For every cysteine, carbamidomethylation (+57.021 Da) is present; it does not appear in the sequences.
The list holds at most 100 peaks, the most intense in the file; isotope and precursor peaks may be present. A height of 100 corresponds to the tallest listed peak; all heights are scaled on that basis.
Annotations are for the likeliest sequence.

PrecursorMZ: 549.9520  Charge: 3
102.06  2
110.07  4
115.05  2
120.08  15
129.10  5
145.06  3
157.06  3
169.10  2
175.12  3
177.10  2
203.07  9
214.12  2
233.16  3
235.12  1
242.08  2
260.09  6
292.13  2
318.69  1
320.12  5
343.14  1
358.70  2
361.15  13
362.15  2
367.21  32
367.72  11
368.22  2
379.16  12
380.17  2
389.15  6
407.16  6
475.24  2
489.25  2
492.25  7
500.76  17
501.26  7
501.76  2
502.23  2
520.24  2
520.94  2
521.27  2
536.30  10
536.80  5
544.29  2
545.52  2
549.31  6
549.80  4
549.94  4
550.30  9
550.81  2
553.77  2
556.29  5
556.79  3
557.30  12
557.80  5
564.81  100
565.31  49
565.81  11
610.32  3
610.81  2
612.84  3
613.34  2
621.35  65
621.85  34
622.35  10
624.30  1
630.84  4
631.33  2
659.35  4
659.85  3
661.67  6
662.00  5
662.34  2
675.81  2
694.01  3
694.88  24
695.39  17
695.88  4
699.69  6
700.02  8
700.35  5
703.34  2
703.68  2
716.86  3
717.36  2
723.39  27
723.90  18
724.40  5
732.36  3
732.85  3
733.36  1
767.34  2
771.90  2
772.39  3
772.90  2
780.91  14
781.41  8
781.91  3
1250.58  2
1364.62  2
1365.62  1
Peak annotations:
y(9)^2	536.30
y(10)^2 +G	564.81
y(11)^2 +I	621.35
y(12)^2 +F	694.88
y(13)^2 +G	723.39
y(14)^2 +D	780.91
y(14)^3	520.94
b(2) +SD	203.07
b(3) +G	260.09
b(4) +F	407.16
b(5) +I	520.24
y(1)-H2O	129.10
y(10)-NH3^2	556.29
y(11)-NH3^2	612.84
y(14)-H2O^2	771.90
y(14)-NH3^2	772.39
b(3)-H2O	242.08
b(4)-H2O	389.15
b(5)-H2O	502.23
a(4)	379.16
a(5)	492.25
int(GG)	115.05
int(DGF)	320.12
F immonium	120.08
a(4)+i	380.17
y(14)^3+i	521.27
y(9)^2+i	536.80
y(10)-NH3^2+i	556.79
y(10)^2+i	565.31
y(10)^2+2i	565.81
y(11)-NH3^2+i	613.34
y(11)^2+i	621.85
y(11)^2+2i	622.35
y(12)^2+i	695.39
y(12)^2+2i	695.88
y(13)^2+i	723.90
y(13)^2+2i	724.40
y(14)-NH3^2+i	772.90
y(14)^2+i	781.41
y(14)^2+2i	781.91
ID: SDGFIGGQCRGPLRK
Reliability: almost certain
Elemental formula: C69H114N24O21S
Theoretical neutral mass: 1646.8311 Da
Mass error: +1.9 ppm
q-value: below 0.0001

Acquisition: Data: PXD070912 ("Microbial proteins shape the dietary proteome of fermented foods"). The protease used was trypsin. Which instrument and fragmentation? Orbitrap Exploris 480 and HCD.